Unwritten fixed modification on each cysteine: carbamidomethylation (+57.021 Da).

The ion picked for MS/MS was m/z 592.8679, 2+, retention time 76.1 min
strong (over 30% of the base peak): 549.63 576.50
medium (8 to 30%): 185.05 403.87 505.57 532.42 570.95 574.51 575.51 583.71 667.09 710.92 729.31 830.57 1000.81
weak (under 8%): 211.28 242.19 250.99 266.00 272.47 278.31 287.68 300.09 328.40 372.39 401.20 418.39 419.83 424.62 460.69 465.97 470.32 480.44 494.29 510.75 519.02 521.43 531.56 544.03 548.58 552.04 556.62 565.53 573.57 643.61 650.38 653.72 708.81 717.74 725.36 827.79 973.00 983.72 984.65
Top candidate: LAGIISIGDVVK [90%]
Formula: C54H97N13O16
Cleavages seen: 2 of 11
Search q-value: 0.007
Neutral mass: 1183.721 Da
Fragment ions: 830.57 [y8] | 583.71 [precursor-18(2+)] | 1000.81 [y10] | 185.05 [b2] | 328.40 [y3-17] | 983.72 [y10-17] | 984.65 [y10-17 M+1]

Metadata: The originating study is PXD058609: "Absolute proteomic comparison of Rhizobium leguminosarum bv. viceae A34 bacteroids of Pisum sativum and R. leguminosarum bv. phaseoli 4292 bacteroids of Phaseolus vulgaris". Sample conditions: material: root nodule bacteroids. Proteins were digested with trypsin. Measured on LTQ Orbitrap (CID). Low-resolution MS/MS; allow 0.5 m/z on fragment masses.